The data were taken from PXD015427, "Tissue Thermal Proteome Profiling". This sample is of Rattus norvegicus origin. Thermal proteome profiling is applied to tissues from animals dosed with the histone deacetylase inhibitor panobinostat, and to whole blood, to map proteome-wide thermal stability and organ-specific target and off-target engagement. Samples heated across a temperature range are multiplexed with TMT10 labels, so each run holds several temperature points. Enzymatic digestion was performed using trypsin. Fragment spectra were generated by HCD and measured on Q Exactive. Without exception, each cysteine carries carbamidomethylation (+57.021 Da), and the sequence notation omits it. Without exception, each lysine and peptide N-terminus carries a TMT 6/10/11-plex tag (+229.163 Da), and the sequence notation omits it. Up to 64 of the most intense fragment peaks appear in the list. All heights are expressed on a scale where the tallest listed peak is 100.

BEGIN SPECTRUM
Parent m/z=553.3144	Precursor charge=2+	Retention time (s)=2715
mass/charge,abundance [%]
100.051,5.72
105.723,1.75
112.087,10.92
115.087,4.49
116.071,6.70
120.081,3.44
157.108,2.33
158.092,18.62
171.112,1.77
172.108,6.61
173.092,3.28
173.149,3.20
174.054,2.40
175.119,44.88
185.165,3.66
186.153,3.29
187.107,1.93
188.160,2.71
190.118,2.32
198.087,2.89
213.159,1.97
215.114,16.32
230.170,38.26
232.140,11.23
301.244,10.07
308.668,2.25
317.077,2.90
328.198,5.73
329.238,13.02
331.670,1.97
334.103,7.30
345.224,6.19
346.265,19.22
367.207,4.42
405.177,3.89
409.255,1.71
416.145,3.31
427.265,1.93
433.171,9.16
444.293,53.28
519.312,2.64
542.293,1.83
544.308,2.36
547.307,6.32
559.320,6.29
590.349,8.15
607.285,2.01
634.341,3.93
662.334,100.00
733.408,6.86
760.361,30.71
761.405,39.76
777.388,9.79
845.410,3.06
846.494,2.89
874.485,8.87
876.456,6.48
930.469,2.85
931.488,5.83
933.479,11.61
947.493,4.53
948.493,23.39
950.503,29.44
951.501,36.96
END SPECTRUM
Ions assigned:
  175.119 y1 +R
  232.140 y2 +G
  345.224 y3 +I
  444.293 y4 +V
  559.320 y5 +D
  777.388 y6 +W[Dioxidation]
  329.238 b1 +V
  547.307 b2 +W[Dioxidation]
  662.334 b3 +D
  761.405 b4 +V
  874.485 b5 +I
  157.108 y1-H2O
  158.092 y1-NH3
  215.114 y2-NH3
  328.198 y3-NH3
  427.265 y4-NH3
  542.293 y5-NH3
  760.361 y6-NH3
  301.244 a1
  519.312 a2
  634.341 a3
  733.408 a4
  846.494 a5
  544.308 precursor-H2O^2+
  171.112 internal IG
  185.165 internal VI-CO
  213.159 internal VI
  334.103 internal W[Dioxidation]D
  433.171 internal W[Dioxidation]DV
  112.087 immonium R-NH3
  230.170 intact tag
First choice: VW[Dioxidation]DVIGR
Confidence: 90%
Other possibilities: none in contention
PTMs: dioxidation on W2
Calculated mass: 1104.6130 Da
Precursor error: +1.1 ppm
Backbone bonds with an ion: 6 of 6
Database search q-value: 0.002
Species: Rattus norvegicus
Order taken from the database: none